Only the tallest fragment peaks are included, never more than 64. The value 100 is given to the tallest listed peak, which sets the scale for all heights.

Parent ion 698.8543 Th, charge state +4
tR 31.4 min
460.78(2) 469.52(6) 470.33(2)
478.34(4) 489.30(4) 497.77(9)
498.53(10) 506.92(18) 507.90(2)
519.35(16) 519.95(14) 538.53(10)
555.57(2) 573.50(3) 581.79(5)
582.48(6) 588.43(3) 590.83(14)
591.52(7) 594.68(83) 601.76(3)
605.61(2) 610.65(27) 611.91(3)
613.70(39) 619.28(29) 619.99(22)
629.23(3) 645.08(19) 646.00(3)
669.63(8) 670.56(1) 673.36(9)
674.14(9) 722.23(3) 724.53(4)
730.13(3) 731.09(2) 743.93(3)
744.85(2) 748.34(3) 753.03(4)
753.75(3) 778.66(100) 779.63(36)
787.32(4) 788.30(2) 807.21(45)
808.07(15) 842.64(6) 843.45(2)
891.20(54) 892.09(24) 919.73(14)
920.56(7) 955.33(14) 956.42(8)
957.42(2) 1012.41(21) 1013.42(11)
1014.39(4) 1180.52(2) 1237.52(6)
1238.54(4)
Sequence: NGDRGETGPAGPAGPIGPAGARGPAGPQGPR
Chance of being right: 0.90
Competing matches: none
Chemical formula: C116H186N42O39; Precursor mass error: +0.7 ppm; Share of listed intensity explained: 68%; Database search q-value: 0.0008; Organism: Mus musculus; Observed mass: 2791.388 Da
Assigned peaks:
478.34 → b10++
506.92 → b11++
519.35 → y17+++
538.53 → y18+++
590.83 → b13++
594.68 → y20+++
613.70 → y21+++
619.28 → b14++
629.23 → b6
645.08 → y14++
669.63 → y23+++
673.36 → y15++
724.53 → b16++
753.03 → b17++
778.66 → y17++
787.32 → b8
788.30 → b8 isotope
807.21 → y18++
842.64 → y19++
891.20 → y20++
919.73 → y21++
955.33 → b10 or y22++
1012.41 → b11
1013.42 → b11 isotope
1180.52 → b13
1237.52 → b14
1238.54 → b14 isotope

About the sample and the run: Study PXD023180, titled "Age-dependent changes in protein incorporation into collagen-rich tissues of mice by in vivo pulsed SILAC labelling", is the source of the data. The material is from Mus musculus. Experimental condition: treatment: pulsed SILAC heavy lysine diet. Enzymatic digestion was performed using trypsin. Fragmentation = CID. Fragment masses are of low resolution, good to about 0.5 m/z.